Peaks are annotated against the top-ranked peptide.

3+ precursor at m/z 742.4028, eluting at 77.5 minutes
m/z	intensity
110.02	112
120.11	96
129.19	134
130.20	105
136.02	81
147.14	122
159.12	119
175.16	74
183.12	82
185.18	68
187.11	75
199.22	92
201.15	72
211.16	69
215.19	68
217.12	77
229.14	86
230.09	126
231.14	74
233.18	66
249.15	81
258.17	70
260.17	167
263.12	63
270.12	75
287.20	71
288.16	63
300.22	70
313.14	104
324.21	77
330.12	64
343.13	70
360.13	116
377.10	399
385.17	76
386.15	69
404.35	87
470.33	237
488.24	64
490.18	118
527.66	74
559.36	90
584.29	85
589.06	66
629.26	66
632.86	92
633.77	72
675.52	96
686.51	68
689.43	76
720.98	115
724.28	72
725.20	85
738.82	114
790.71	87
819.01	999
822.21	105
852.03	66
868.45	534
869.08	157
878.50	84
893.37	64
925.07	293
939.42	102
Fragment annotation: y1 (147.14); y2 (260.17); y3 2+ (187.11); y4 (470.33); y13 2+ (790.71); y14 2+ (819.01); y15 2+ (868.45); y16 2+ (925.07); b2 (230.09); b3 (377.10); b4 (490.18); b14 2+ (822.21); b15 2+ (878.50); y1-H2O (129.19); b3-NH3 (360.13); b6-NH3 (629.26); immonium H (110.02); immonium Y (136.02)
What it could be:
1. NDM(ox)LVGGIRPHLYC(cam)LPILK 99%
PTMs: oxidation on M3 and carbamidomethylation on C14
Elemental formula: C100H165N27O26S2
Precursor mass error: +0.2 ppm
Bond coverage: 10 of 18
Order not fixed by the main ion series: N1-D2, G7-C14

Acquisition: Material from Salmonella phage SPN3US was analysed. Experimental condition: material: cells; medium: M9CA medium with glucose. Digestion enzyme: trypsin. Acquired on Orbitrap Fusion Lumos. Fragment tolerance: 0.5 m/z.